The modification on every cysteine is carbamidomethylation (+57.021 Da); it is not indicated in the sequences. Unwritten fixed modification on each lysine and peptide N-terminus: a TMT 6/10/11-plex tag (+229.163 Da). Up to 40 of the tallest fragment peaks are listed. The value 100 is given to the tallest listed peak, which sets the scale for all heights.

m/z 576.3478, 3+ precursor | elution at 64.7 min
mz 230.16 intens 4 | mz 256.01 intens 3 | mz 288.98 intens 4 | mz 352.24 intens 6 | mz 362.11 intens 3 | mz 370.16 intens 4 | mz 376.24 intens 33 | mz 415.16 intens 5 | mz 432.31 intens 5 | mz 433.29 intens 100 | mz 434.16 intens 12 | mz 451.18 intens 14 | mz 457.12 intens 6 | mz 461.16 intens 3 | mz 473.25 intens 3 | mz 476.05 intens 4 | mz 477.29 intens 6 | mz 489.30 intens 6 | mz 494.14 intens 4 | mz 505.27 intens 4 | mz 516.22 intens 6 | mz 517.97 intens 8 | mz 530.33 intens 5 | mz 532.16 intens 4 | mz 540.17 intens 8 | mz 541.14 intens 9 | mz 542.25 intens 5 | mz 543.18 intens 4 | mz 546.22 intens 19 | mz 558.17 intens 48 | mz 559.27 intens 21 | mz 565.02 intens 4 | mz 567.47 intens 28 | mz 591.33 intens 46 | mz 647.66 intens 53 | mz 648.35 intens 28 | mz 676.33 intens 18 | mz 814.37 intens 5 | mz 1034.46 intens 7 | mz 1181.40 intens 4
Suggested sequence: LNPLFYGFLGK (99%)
Mods: only the fixed ones; Calculated mass: 1726.0224 Da; Error: -0.5 ppm; Share of listed intensity explained: 56%; Backbone bonds with an ion: 6 of 10; Species: Homo sapiens; Neutral mass: 1726.022 Da; Specificity: one end was not made by the enzyme; Order not fixed by the main ion series: L1-F5
Peak assignments: 376.24 = y1; 433.29 = y2; 546.22 = y3; 814.37 = b5; 489.30 = b6(2+); 1034.46 = b7; 517.97 = b7(2+); 1181.40 = b8; 591.33 = b8(2+); 647.66 = b9(2+); 415.16 = y2-H2O; 676.33 = b10(2+) or y4-NH3; 434.16 = y2+i

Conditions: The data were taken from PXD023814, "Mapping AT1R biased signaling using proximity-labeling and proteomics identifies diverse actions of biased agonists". Species of origin: Homo sapiens. Conditions of this sample: material: cells (streptavidin-enriched proximity-labeled proteins); genotype: doxycycline-inducible AT1R-APEX overexpression; extract: biotin-streptavidin enrichment; method: TMT multiplexed labeling, Orbitrap. The protein sample was treated with trypsin for digestion. Fragmentation was done with CID. Fragment tolerance: 0.5 m/z.